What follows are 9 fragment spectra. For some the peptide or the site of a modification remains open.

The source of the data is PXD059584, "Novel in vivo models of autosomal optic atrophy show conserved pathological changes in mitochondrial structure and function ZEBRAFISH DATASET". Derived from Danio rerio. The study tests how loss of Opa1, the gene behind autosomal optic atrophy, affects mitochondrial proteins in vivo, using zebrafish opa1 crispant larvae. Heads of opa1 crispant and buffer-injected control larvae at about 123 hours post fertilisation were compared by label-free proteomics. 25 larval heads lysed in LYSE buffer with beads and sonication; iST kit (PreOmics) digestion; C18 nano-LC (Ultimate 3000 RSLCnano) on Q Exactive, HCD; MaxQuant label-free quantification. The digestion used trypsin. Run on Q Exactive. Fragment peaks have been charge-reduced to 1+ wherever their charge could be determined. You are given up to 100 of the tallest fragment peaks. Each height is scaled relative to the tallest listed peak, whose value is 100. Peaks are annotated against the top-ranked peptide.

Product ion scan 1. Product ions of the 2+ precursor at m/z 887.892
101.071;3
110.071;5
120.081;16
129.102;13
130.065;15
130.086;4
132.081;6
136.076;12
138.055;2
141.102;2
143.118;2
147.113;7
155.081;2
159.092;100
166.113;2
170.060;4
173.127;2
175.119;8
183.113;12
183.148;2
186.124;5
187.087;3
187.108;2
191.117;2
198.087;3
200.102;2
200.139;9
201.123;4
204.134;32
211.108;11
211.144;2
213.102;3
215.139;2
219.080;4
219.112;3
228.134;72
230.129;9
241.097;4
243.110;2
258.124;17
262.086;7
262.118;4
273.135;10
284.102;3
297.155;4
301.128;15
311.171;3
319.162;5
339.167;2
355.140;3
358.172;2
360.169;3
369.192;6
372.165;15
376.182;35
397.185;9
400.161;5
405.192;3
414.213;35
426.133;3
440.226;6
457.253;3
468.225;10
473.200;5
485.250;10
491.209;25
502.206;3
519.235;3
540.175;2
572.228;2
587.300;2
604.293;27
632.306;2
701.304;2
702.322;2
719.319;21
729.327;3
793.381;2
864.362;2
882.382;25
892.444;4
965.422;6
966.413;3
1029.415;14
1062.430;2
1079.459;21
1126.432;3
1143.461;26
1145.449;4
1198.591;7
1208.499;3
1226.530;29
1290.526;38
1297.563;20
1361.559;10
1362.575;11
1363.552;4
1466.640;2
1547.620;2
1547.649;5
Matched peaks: 147.113 [y1 +K] | 204.134 [y2 +G] | 319.162 [y3 +D] | 376.182 [y4 +G] | 491.209 [y5 +D] | 604.293 [y6 +L] | 719.319 [y7 +D] | 882.382 [y8 +Y] | 1029.415 [y9 +M[Oxidation]] | 1143.461 [y10 +N] | 1290.526 [y11 +F] | 1361.559 [y12 +A] | 1547.649 [y13 +W] | 228.134 [b2 +LN] | 414.213 [b3 +W] | 485.250 [b4 +A] | 129.102 [y1-H2O] | 130.086 [y1-NH3] | 186.124 [y2-H2O] | 187.108 [y2-NH3] | 358.172 [y4-H2O] | 473.200 [y5-H2O] | 701.304 [y7-H2O] | 965.422 [y9-CH4SO] | 1079.459 [y10-CH4SO] | 1126.432 [y10-NH3] | 1226.530 [y11-CH4SO] | 1297.563 [y12-CH4SO] | 211.108 [b2-NH3] | 397.185 [b3-NH3] | 468.225 [b4-NH3] | 200.139 [a2] | 457.253 [a4] | 191.117 [internal AF-CO] | 219.112 [internal AF] | 230.129 [internal WA-CO] | 258.124 [internal WA] | 262.086 [internal NM[Oxidation]] | 262.118 [internal FN] | 273.135 [internal NW-CO] | 301.128 [internal NW] | 372.165 [internal NWA] | 405.192 [internal WAF] | 426.133 [internal M[Oxidation]YD] | 519.235 [internal NWAF] | 540.175 [internal NM[Oxidation]YD] | 120.081 [imm F] | 136.076 [imm Y] | 159.092 [imm W]
Likeliest peptide: LNWAFNM[Oxidation]YDLDGDGK (99%)

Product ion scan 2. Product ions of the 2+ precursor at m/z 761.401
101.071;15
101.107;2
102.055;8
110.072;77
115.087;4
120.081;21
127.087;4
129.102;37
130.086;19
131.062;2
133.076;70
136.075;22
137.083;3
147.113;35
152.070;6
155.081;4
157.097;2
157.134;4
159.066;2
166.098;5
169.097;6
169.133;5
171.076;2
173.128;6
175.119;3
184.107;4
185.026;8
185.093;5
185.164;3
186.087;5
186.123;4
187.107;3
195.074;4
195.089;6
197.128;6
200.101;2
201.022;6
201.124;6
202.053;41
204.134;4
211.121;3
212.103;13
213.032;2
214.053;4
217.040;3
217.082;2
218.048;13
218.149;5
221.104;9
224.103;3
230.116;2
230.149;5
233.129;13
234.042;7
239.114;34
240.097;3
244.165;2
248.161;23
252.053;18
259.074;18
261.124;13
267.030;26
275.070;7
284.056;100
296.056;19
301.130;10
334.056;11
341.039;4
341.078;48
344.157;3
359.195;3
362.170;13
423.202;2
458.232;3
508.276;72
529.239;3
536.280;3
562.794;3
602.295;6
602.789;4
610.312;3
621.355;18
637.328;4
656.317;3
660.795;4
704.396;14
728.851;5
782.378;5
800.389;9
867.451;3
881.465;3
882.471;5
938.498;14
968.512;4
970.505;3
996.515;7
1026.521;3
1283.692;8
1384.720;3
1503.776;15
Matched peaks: 147.113 [y1 +K] | 248.161 [y2 +T] | 508.276 [y4 +PY] | 704.396 [y6 +PV] | 867.451 [y7 +Y] | 968.512 [y8 +T] | 1283.692 [y11 +TTL] | 1384.720 [y12 +T] | 239.114 [b2 +HT] | 458.232 [b8^2] | 129.102 [y1-H2O] | 130.086 [y1-NH3] | 230.149 [y2-H2O] | 221.104 [b2-H2O] | 423.202 [b4-H2O] | 536.280 [b5-H2O] | 637.328 [b6-H2O] | 800.389 [b7-H2O] | 996.515 [b9-H2O] | 211.121 [a2] | 344.157 [internal TYP-H2O] | 362.170 [internal TYP] | 101.107 [imm K] | 110.072 [imm H] | 136.075 [imm Y]
Likeliest peptide: HTTTLTYPVPYTK (99%)

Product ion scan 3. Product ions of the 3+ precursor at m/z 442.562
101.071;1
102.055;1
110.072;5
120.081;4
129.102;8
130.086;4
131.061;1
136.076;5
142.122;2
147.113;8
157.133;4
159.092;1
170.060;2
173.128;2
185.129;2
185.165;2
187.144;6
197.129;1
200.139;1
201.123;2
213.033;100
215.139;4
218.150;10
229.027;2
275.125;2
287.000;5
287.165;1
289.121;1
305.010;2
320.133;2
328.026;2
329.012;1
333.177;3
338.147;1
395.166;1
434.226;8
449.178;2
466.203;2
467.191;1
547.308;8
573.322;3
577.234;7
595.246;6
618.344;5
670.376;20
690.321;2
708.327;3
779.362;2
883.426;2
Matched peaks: 147.113 [y1 +K] | 218.150 [y2 +A] | 333.177 [y3 +D] | 434.226 [y4 +T] | 547.308 [y5 +I] | 618.344 [y6 +A] | 338.147 [b3 +EAH] | 467.191 [b4 +E] | 595.246 [b5 +Q] | 708.327 [b6 +L] | 779.362 [b7 +A] | 129.102 [y1-H2O] | 130.086 [y1-NH3] | 200.139 [y2-H2O] | 201.123 [y2-NH3] | 320.133 [b3-H2O] | 449.178 [b4-H2O] | 577.234 [b5-H2O] | 289.121 [b5-H2O^2] | 690.321 [b6-H2O] | 102.055 [a1] | 395.166 [internal HEQ] | 466.203 [internal AHEQ] | 101.071 [imm Q] | 110.072 [imm H]
Likeliest peptide: EAHEQLAITDAK (99%)

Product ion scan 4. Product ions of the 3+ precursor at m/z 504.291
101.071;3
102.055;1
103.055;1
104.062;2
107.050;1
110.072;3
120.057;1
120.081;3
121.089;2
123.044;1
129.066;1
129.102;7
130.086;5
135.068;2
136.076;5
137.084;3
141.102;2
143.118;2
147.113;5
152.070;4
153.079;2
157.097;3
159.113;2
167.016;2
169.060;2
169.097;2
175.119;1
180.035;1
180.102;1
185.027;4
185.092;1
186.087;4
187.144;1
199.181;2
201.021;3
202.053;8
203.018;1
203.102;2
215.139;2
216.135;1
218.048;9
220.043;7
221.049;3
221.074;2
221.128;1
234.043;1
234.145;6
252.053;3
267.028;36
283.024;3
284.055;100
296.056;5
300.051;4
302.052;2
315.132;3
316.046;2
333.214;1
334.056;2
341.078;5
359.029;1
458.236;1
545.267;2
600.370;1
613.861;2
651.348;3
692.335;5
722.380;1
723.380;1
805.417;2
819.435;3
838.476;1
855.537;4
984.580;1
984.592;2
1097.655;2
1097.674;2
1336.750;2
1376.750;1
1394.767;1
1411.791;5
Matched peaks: 147.113 [y1 +K] | 234.145 [y2 +S] | 333.214 [y3 +V] | 600.370 [y6 +PGI] | 855.537 [y8 +VR] | 984.580 [y9 +E] | 1097.674 [y10 +L] | 613.861 [y11^2 +E] | 1411.791 [y13 +GQ] | 157.097 [b2 +VG] | 130.086 [y1-NH3] | 216.135 [y2-H2O] | 215.139 [y4-NH3^2] | 1336.750 [y12-H2O] | 1394.767 [y13-NH3] | 129.102 [a2] | 101.071 [imm Q] | 102.055 [imm E]
Likeliest peptide: VGQELEVRPGIVSK (90%)

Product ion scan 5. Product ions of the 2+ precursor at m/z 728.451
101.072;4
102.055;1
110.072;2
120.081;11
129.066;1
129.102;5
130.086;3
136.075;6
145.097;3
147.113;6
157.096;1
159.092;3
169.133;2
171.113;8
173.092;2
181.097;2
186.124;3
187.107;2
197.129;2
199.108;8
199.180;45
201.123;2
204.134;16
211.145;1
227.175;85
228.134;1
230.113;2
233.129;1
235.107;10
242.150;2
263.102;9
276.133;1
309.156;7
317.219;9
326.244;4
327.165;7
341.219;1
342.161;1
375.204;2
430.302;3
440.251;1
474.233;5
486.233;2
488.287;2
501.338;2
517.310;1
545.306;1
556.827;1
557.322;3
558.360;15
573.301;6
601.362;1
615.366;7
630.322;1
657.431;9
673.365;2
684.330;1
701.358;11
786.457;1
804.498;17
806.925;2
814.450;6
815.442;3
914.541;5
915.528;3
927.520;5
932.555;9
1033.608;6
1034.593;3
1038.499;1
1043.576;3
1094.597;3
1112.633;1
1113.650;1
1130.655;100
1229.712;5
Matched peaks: 147.113 [y1 +K] | 204.134 [y2 +G] | 317.219 [y3 +I] | 430.302 [y4 +I] | 501.338 [y5 +A] | 558.360 [y6 +G] | 657.431 [y7 +V] | 804.498 [y8 +F] | 932.555 [y9 +Q] | 1033.608 [y10 +T] | 517.310 [y10^2] | 1130.655 [y11 +P] | 615.366 [y12^2 +V] | 227.175 [b2 +LL] | 326.244 [b3 +V] | 129.102 [y1-H2O] | 130.086 [y1-NH3] | 186.124 [y2-H2O] | 187.107 [y2-NH3] | 915.528 [y9-NH3] | 556.827 [y11-H2O^2] | 557.322 [y11-NH3^2] | 199.180 [a2] | 129.066 [internal GA] | 157.096 [internal VG] | 169.133 [internal VP-CO] | 171.113 [internal IG] | 181.097 [internal PT-H2O] | 197.129 [internal VP] | 199.108 [internal PT] | 228.134 [internal VGA] | 230.113 [internal TQ] | 242.150 [internal GAI] | 276.133 [internal QF] | 309.156 [internal PTQ-H2O] | 327.165 [internal PTQ] | 341.219 [internal VGAI] | 375.204 [internal QFV] | 474.233 [internal PTQF] | 573.301 [internal PTQFV] | 630.322 [internal PTQFVG] | 101.072 [imm Q] | 120.081 [imm F]
Likeliest peptide: LLVPTQFVGAIIGK (80%); alternatively ILVPTQFVGAIIGK (20%)

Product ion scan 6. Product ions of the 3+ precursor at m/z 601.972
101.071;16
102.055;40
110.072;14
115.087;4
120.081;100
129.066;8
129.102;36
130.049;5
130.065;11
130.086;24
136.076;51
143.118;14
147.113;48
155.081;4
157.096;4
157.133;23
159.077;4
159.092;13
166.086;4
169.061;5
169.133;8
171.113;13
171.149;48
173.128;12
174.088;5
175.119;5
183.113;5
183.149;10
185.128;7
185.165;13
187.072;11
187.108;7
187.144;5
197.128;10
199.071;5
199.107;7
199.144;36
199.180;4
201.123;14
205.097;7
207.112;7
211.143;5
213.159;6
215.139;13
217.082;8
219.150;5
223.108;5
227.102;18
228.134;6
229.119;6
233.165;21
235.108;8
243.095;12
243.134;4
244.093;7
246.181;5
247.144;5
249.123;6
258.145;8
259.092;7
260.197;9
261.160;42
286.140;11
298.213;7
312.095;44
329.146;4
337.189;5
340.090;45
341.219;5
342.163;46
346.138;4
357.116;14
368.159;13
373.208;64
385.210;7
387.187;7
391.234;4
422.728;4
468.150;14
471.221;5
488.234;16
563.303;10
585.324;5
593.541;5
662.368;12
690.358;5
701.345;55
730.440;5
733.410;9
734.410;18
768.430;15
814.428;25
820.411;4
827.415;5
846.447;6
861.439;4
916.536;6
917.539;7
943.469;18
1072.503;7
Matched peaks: 147.113 [y1 +K] | 373.208 [y3 +PE] | 187.108 [y3^2] | 488.234 [y4 +D] | 701.345 [y6 +VN] | 814.428 [y7 +I] | 943.469 [y8 +E] | 1072.503 [y9 +E] | 199.144 [b2 +VV] | 298.213 [b3 +V] | 585.324 [b6 +ADT] | 861.439 [b8 +FE] | 129.102 [y1-H2O] | 130.086 [y1-NH3] | 258.145 [y2-H2O] | 171.149 [a2] | 286.140 [internal VAD] | 329.146 [internal VND] | 385.210 [internal VVAD] | 387.187 [internal VADT] | 102.055 [imm E] | 120.081 [imm F]
Likeliest peptide: VVVADTFEEIVNDPEK (99%)

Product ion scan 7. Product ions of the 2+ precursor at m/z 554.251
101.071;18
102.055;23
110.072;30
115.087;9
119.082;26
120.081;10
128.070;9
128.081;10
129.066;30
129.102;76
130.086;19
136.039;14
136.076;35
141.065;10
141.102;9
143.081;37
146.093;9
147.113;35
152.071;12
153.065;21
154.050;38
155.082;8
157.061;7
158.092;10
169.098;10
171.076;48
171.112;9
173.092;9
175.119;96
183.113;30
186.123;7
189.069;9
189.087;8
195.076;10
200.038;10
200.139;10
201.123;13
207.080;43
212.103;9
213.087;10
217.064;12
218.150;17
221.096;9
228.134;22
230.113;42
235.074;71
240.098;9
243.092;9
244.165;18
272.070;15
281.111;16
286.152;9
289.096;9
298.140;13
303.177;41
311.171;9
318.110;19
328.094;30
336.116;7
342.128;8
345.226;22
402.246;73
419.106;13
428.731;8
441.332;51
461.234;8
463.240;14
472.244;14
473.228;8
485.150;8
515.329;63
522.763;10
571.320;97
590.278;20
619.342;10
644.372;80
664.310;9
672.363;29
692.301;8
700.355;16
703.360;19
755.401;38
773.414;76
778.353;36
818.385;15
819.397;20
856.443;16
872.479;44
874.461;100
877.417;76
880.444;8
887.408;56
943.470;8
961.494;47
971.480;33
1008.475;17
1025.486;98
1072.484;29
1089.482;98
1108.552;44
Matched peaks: 175.119 [y1 +R] | 345.226 [y3 +GL] | 571.320 [y5 +PE] | 672.363 [y6 +T] | 819.397 [y7 +M[Oxidation]] | 289.096 [b2 +QC[Carbamidomethyl]] | 158.092 [y1-NH3] | 755.401 [y7-CH4SO] | 272.070 [b2-NH3] | 419.106 [b3-NH3] | 101.071 [a1] | 102.055 [imm E]
Likeliest peptide: QC[Carbamidomethyl]M[Oxidation]TPEGLR (90%)

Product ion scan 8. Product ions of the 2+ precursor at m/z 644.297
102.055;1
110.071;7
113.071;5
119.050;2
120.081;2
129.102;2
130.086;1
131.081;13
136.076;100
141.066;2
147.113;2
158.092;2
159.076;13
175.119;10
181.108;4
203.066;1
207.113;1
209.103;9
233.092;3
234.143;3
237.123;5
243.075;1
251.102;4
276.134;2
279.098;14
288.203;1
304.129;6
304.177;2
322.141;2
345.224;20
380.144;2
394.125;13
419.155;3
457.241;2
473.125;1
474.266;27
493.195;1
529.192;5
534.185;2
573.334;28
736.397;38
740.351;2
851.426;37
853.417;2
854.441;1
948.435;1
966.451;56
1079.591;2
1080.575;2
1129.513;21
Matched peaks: 175.119 [y1 +R] | 288.203 [y2 +L] | 345.224 [y3 +G] | 474.266 [y4 +E] | 573.334 [y5 +V] | 736.397 [y6 +Y] | 851.426 [y7 +D] | 966.451 [y8 +D] | 1129.513 [y9 +Y] | 159.076 [b2 +GT] | 322.141 [b3 +Y] | 158.092 [y1-NH3] | 457.241 [y4-NH3] | 948.435 [y8-H2O] | 141.066 [b2-H2O] | 304.129 [b3-H2O] | 419.155 [b4-H2O] | 534.185 [b5-H2O] | 131.081 [a2] | 251.102 [internal YD-CO] | 279.098 [internal YD] | 380.144 [internal TYD] | 394.125 [internal YDD] | 493.195 [internal DDYV] | 102.055 [imm E] | 136.076 [imm Y]
Likeliest peptide: GTYDDYVEGLR (99%)

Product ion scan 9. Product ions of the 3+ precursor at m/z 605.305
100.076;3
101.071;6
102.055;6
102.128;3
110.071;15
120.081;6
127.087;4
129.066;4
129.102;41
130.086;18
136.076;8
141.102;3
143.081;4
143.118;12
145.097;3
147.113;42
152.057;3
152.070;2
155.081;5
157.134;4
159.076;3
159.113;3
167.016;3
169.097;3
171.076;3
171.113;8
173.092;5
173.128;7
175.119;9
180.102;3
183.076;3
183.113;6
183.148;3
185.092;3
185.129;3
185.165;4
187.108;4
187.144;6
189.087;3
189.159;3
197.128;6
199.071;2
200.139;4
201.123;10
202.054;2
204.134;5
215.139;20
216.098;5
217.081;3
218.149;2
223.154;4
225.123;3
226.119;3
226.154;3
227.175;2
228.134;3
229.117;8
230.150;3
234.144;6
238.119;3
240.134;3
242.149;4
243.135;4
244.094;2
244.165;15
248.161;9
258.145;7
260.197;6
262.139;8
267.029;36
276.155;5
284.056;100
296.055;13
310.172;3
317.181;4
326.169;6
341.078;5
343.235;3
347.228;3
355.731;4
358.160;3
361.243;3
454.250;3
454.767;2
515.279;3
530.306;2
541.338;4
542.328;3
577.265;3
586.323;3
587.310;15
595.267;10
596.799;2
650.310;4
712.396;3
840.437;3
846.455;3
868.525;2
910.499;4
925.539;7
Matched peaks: 147.113 [y1 +K] | 260.197 [y2 +L] | 650.310 [y11^2] | 189.087 [b2 +ST] | 317.181 [b3 +K] | 515.279 [b5 +PT] | 258.145 [b5^2] | 586.323 [b6 +A] | 129.102 [y1-H2O] | 130.086 [y1-NH3] | 171.076 [b2-H2O]
Likeliest peptide: STKPTASSKMMMSWLK (90%)